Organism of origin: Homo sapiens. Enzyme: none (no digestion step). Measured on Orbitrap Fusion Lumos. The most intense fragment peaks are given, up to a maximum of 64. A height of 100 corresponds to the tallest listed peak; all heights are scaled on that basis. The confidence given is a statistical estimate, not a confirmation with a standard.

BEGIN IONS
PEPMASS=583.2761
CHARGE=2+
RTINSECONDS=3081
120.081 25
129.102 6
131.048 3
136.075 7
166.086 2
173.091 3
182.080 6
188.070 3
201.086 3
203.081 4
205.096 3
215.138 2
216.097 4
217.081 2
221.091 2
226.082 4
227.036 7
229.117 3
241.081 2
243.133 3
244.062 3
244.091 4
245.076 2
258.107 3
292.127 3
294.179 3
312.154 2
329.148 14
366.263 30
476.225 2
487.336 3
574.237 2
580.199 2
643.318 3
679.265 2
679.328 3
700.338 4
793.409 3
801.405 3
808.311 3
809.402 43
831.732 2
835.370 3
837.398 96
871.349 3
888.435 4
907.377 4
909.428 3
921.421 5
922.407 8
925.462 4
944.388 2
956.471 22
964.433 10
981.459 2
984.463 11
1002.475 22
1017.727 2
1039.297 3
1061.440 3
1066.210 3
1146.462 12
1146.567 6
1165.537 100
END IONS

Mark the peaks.
- 120.081: imm(F)
- 136.075: imm(Y)
- 182.080: y1
- 241.081: b2
- 329.148: y2
- 643.318: b5
- 679.328: y5
- 700.338: b6
- 809.402: a7
- 837.398: b7
- 925.462: y7
- 956.471: a8
- 984.463: b8
- 1165.537: parent

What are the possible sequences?
(pyro)-QEFVRGHFY, probability 99%

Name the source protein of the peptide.
Glycogen [starch] synthase, muscle (GYS1, P13807), residues 305 to 313.

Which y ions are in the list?
y1, y2, y5 and y7.